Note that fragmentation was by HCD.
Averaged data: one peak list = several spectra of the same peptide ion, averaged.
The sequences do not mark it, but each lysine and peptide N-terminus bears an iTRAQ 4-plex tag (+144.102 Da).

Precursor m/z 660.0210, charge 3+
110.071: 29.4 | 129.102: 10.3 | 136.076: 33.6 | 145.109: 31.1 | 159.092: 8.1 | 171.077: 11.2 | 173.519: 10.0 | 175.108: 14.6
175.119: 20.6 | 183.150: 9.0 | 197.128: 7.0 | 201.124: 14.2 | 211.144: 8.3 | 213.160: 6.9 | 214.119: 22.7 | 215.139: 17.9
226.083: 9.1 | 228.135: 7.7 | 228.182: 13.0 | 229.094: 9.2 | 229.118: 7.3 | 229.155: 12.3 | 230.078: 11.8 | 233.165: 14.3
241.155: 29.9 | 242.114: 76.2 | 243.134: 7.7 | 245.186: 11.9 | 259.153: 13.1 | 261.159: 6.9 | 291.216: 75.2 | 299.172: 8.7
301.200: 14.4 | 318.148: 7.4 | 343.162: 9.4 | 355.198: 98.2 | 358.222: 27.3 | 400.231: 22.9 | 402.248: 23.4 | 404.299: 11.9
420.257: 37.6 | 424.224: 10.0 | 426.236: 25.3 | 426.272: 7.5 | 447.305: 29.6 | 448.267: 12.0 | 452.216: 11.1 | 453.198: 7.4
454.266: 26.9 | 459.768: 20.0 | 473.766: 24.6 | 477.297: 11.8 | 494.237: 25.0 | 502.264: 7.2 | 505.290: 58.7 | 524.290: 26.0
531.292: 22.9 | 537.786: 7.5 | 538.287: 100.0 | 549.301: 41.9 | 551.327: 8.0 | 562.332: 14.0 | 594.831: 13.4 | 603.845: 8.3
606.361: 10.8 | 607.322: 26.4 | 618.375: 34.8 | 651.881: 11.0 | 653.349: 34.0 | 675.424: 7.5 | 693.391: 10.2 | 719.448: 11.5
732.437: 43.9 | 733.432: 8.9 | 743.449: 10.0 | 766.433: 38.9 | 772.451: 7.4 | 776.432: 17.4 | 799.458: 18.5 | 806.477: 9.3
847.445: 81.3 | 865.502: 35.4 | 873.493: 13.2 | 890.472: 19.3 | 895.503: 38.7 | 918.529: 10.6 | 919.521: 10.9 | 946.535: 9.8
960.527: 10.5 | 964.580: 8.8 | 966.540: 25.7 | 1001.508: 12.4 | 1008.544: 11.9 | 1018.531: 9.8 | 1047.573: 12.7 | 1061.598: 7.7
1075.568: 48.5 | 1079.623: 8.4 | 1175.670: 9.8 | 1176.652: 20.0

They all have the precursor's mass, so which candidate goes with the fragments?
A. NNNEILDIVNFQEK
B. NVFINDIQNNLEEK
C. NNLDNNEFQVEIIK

It's B: NVFINDIQNNLEEK. Matches among the b and y ions: 3 for A, 12 for B and 3 for C.

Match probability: 0.99
Interpreted peaks: tag ion = 145.109, b1 = 259.153, y1 = 291.216, int. IND = 343.162, b2 = 358.222, y2-H2O = 402.248, y2 = 420.257, a3 = 477.297, b3 = 505.290, y3-H2O = 531.292, y3 = 549.301, b4 = 618.375, y5 = 776.432, b6 = 847.445, y6 = 890.472, b7 = 960.527, y7-NH3 = 1001.508, y7 = 1018.531